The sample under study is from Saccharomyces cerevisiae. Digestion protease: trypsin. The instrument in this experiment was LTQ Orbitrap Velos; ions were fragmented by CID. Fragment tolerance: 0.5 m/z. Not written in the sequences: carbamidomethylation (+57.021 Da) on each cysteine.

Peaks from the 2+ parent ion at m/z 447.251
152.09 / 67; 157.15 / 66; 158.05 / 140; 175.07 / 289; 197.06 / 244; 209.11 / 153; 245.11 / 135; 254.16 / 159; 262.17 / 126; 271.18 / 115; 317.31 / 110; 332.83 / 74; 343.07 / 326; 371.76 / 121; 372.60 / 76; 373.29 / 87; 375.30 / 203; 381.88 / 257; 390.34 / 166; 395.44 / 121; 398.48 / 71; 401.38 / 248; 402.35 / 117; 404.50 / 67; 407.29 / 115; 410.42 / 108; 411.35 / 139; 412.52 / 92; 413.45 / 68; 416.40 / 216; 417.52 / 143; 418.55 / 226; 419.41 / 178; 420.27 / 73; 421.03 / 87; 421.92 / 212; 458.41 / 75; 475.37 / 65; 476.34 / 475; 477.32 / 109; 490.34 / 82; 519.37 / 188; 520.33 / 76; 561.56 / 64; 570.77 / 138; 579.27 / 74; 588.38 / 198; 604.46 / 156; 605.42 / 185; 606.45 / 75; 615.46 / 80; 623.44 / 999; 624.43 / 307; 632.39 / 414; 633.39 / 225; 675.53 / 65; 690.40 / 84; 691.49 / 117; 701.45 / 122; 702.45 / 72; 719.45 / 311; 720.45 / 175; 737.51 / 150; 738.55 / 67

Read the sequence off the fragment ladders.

A neutral mass of 892.487 Da follows from the precursor at m/z 447.251 with charge 2+.

The y series is read from the C-terminus and starts from water plus a proton (19.018):
y1 175.07: +156.05 = R
y3 375.30: +200.23 = possibly A + E, or L/I + S, or T + V
y4 476.34: +101.04 = T
y5 623.44: +147.10 = F
y6 737.51: +114.07 = N
From: last y ion; to: whole peptide (MH+); difference: 155.98 = R

Starting from a proton (1.007), the b series reads from the N-terminus:
b2 271.18: +270.17 = possibly N + R
b4 519.37: +248.19 = possibly F + T, or M(+15.99) + T
b6 719.45: +200.08 = possibly A + E, or L/I + S, or T + V
(MH+ - H2O) less the final b ion: 156.03 = R

Putting the steps together: RNFT[200.08 Da]R. This is not a full sequence.

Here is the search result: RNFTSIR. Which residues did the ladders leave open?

- SI: calculated 200.116, observed 200.08
The whole peptide comes to 892.488 Da, against 892.487 measured.

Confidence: 95%
Labelled peaks:
m/z 157.15: y1-H2O
m/z 175.07: y1
m/z 254.16: b2-NH3
m/z 271.18: b2
m/z 375.30: y3
m/z 390.34: a3
m/z 458.41: y4-H2O
m/z 476.34: y4
m/z 477.32: y4 M+1
m/z 519.37: b4
m/z 520.33: b4 M+1
m/z 588.38: b5-H2O
m/z 605.42: y5-H2O
m/z 623.44: y5
m/z 624.43: y5 M+1
m/z 701.45: b6-H2O
m/z 719.45: b6
m/z 737.51: y6
m/z 738.55: y6 M+1